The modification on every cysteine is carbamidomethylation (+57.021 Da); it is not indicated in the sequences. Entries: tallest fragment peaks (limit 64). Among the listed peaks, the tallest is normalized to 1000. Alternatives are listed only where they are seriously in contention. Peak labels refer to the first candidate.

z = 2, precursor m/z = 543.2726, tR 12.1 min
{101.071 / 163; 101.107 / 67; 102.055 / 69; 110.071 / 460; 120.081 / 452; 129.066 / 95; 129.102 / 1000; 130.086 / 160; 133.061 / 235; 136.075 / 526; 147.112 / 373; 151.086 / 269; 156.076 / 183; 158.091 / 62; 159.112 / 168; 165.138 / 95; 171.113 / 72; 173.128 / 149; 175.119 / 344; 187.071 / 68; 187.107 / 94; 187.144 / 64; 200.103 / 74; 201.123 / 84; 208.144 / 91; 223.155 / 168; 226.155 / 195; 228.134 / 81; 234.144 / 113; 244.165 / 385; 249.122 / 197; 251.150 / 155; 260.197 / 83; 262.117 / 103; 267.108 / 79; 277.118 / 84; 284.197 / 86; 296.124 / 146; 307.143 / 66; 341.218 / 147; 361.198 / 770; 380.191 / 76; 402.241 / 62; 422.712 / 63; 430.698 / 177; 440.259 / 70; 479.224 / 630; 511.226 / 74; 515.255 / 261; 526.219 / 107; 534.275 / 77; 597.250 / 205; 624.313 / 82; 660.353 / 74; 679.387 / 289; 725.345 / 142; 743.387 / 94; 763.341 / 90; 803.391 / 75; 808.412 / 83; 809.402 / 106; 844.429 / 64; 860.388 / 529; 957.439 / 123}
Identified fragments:
175.119 → y_1 +R
361.198 → y_2 +W
763.341 → y_6
860.388 → y_7 +P
430.698 → y_7++
957.439 → y_8 +P
479.224 → y_8++
226.155 → b_2 +KP
725.345 → b_7
158.091 → y_1-NH3
208.144 → b_2-H2O
101.107 → a_1
597.250 → PPSAED internal
102.055 → imm(E)
Proposed peptide: KPPSAEDWR (98%)
Mods: none
Chemical formula: C48H72N14O15
Mass error: +0.5 ppm
Intensity explained: 30%
Bond coverage: 5 of 8
Precursor neutral mass: 1084.531 Da

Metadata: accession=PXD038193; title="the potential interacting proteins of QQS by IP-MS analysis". Species sampled: Arabidopsis thaliana. The protease used was trypsin. Recorded with HCD fragmentation (instrument: LTQ).